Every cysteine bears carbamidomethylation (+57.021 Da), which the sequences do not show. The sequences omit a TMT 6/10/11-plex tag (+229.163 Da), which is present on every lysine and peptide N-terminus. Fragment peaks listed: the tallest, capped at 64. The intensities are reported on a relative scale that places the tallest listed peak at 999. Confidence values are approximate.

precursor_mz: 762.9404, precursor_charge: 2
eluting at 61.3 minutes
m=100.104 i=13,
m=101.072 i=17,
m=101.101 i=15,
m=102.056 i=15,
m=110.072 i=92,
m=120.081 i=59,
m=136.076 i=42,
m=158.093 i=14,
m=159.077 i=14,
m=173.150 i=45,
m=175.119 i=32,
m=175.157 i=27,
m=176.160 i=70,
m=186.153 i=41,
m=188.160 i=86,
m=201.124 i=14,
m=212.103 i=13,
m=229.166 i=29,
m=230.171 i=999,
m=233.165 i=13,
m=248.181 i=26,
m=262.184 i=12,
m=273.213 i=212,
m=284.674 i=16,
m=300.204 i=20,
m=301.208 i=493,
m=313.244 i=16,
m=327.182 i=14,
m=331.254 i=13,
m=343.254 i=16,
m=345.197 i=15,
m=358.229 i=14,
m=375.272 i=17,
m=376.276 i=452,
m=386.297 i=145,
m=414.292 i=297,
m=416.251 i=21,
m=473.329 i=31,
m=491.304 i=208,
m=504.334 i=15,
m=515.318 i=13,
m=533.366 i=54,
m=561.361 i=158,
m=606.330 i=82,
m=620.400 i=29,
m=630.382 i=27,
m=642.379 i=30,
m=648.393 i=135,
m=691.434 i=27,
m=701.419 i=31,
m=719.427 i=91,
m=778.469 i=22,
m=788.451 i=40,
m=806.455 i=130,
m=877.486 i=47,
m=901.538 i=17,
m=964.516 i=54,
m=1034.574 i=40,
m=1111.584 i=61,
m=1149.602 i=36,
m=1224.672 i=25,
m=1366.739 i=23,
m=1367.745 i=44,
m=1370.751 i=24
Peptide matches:
- AIFSASIDDK	confident
Formula: C63[13C]8H115N13[15N]2O21
Theoretical neutral mass: 1523.8601 Da
Share of listed intensity explained: 81%
Backbone bonds with an ion: 9 of 9
Precursor neutral mass: 1523.866 Da
What each peak is: [(120.08, "immonium F"), (159.08, "internal SA"), (201.12, "internal SI"), (230.17, "intact tag"), (273.21, "a(1)"), (301.21, "b(1)"), (376.28, "y(1)"), (386.30, "a(2)"), (414.29, "b(2)"), (491.30, "y(2)"), (533.37, "a(3)"), (561.36, "b(3)"), (606.33, "y(3)"), (620.40, "a(4)"), (630.38, "b(4)-18"), (648.39, "b(4)"), (691.43, "a(5)"), (701.42, "b(5)-18"), (719.43, "b(5)"), (778.47, "a(6)"), (788.45, "b(6)-18"), (806.46, "b(6)"), (877.49, "y(6)"), (901.54, "b(7)-18"), (964.52, "y(7)"), (1034.57, "b(8)"), (1111.58, "y(8)"), (1149.60, "b(9)"), (1224.67, "y(9)")]

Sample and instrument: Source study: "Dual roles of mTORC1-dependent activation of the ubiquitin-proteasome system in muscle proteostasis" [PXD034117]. This sample is of Mus musculus origin. Sample conditions: material: skeletal muscle. The proteins underwent trypsin digestion. These spectra were measured on Q Exactive HF.